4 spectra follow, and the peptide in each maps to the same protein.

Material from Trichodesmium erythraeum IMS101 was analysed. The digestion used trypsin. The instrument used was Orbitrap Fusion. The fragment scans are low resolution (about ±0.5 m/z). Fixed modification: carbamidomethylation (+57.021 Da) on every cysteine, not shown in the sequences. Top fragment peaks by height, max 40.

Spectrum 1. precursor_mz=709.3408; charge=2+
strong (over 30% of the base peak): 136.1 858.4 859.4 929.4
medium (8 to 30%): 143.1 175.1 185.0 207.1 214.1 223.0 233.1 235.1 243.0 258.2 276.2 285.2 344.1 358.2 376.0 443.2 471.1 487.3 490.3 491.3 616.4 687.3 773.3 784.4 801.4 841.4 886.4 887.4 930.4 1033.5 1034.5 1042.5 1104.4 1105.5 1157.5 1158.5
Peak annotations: 175.1 (y1), 487.3 (y4), 616.4 (y5), 687.3 (y6), 344.1 (y6^2), 801.4 (y7), 858.4 (y8), 929.4 (y9), 1042.5 (y10), 1157.5 (y11), 376.0 (b3), 285.2 (y2-H2O), 841.4 (y8-NH3), 243.0 (b2-H2O), 358.2 (b3-H2O), 471.1 (b4-H2O), 233.1 (a2), 784.4 (y7-NH3 or b8-H2O), 859.4 (y8 13C), 930.4 (y9 13C), 1158.5 (y11 13C)
Putative peptide: EMDLAGNAEALQR
Certainty: near certain, 99%
Alternatives: none found

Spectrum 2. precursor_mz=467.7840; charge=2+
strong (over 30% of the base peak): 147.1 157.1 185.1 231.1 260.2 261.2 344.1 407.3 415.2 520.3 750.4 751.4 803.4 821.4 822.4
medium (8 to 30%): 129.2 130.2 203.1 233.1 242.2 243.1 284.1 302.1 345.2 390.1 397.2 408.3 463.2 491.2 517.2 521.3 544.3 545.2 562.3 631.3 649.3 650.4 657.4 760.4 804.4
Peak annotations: 147.1 (y1), 260.2 (y2), 407.3 (y3), 520.3 (y4), 649.3 (y5), 750.4 (y6), 821.4 (y7), 185.1 (b2), 415.2 (b4), 242.2 (y2-H2O), 243.1 (y2-NH3), 397.2 (b4-H2O), 657.4 (b6-H2O), 157.1 (a2), 408.3 (y3 13C), 521.3 (y4 13C), 751.4 (y6 13C), 822.4 (y7 13C)
Putative peptide: IATELFLK
Certainty: near certain, 99%
Alternatives: none found

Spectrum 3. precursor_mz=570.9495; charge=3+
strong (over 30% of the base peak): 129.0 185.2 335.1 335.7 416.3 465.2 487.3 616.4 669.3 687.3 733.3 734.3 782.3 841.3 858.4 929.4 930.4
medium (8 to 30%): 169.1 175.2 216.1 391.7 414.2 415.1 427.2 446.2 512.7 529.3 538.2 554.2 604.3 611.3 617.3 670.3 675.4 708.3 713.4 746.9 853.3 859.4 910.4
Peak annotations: 175.2 (y1), 416.3 (y3), 487.3 (y4), 616.4 (y5), 687.3 (y6), 858.4 (y8), 929.4 (y9), 465.2 (y9^2), 554.2 (b4), 669.3 (b5), 335.1 (b5^2), 782.3 (b6), 391.7 (b6^2), 853.3 (b7), 427.2 (b7^2), 910.4 (b8), 512.7 (b9^2 or y10-H2O^2), 617.3 (y5 13C), 859.4 (y8 13C), 930.4 (y9 13C)
Putative peptide: HREMDLAGNAEALQR
Certainty: near certain, 99%
Alternatives: none found

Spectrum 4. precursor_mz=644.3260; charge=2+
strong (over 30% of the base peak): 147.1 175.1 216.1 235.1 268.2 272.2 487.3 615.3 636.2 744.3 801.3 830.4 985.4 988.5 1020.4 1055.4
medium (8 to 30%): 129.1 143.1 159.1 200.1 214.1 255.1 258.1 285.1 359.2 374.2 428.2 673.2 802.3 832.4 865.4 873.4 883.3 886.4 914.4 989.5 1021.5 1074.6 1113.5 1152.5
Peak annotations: 175.1 (y1), 374.2 (y3), 487.3 (y4), 615.3 (y5), 744.3 (y6), 873.4 (y7), 1020.4 (y8), 268.2 (b2), 673.2 (b5), 801.3 (b6), 914.4 (b7), 985.4 (b8), 1113.5 (b9), 285.1 (y2-H2O), 428.2 (y7-H2O^2), 886.4 (a7), 636.2 (precursor-NH3^2), 802.3 (b6 13C), 1021.5 (y8 13C)
Putative peptide: [-17.0265]-QRFEEQIAQR
Certainty: near certain, 99%
Alternatives: none found

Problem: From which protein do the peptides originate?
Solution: Lysine--tRNA ligase (lysS, Q112I8).

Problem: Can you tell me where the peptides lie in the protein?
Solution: HREMDLAGNAEALQR (169-183), EMDLAGNAEALQR (171-183), IATELFLK (238-245), QRFEEQIAQR (453-462).

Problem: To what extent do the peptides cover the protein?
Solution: 33/522 residues (6%).